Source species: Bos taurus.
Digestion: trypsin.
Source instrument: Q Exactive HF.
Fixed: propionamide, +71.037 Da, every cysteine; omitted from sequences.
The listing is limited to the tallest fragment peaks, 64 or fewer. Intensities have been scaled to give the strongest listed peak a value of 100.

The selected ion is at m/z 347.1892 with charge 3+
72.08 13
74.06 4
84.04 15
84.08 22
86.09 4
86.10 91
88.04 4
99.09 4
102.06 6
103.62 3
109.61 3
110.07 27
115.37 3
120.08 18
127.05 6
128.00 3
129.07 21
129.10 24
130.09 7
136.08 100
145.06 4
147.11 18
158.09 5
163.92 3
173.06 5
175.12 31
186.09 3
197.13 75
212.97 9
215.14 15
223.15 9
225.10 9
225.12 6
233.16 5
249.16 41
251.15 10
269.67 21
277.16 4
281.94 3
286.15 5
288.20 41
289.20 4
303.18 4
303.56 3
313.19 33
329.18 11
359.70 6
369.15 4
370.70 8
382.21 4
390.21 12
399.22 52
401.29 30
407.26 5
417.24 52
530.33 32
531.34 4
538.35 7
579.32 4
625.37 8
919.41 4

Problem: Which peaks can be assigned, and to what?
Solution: {"y1": 175.12, "y2": 288.20, "y3": 401.29, "y4": 538.35, "y4^2+": 269.67, "y5": 625.37, "y5^2+": 313.19, "y6^2+": 370.70, "y7^2+": 399.22, "y1-NH3": 158.09, "y7-H2O^2+": 390.21, "b2-H2O": 225.12, "a1": 102.06, "a2": 215.14, "Imm-E-H2O": 84.04, "Imm-L/I": 86.10, "Imm-D": 88.04, "Imm-H": 110.07}

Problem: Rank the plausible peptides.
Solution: EIGDSHLLR - almost certain

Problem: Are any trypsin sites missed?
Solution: It has none.

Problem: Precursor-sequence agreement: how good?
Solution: Calculated m/z 347.1892 implies an error of 0.0 ppm.

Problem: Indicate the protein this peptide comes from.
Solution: Chloride voltage-gated channel Ka (CLCNKA, E1B792), residues 84 to 92.

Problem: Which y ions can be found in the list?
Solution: y1, y2, y3, y4, y5, y6 and y7.